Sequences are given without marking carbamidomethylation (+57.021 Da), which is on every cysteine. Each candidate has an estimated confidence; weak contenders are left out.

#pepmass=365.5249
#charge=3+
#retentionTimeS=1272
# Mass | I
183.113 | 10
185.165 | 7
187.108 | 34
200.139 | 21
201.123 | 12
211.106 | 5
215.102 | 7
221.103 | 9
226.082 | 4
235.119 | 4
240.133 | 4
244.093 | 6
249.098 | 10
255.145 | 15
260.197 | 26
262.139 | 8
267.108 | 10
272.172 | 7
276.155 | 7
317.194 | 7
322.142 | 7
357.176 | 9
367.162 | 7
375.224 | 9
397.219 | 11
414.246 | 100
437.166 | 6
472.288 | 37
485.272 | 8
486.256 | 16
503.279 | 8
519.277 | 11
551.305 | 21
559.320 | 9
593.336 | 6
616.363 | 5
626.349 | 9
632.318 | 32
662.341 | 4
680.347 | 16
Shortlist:
1. SLDVEHPAAR 0.99
Molecular formula: C46H75N15O16; Monoisotopic mass: 1093.5516 Da; Precursor error: +1.1 ppm; Backbone bonds with an ion: 5 of 9; Protein's organism: Leishmania mexicana; Neutral mass: 1093.553 Da
Annotation:
183.11  b2-H2O
201.12  b2
240.13  int PAA
276.16  y5 2+
317.19  y3
397.22  y4-NH3
414.25  y4
551.31  y5
662.34  y6-H2O
680.35  y6

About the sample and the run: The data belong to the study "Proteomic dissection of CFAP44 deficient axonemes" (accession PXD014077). The sample material stems from Leishmania mexicana MHOM/GT/2001/U1103. Recorded for this sample: strain: MHOM/GT/2001/U1103 Cas9 T7; material: flagellar skeletons (axonemes) of promastigotes; genotype: parental (Cas9 T7); extract: detergent- and salt-insoluble flagellar skeleton fraction. The sample was digested using trypsin. Which instrument and fragmentation? Q Exactive and HCD.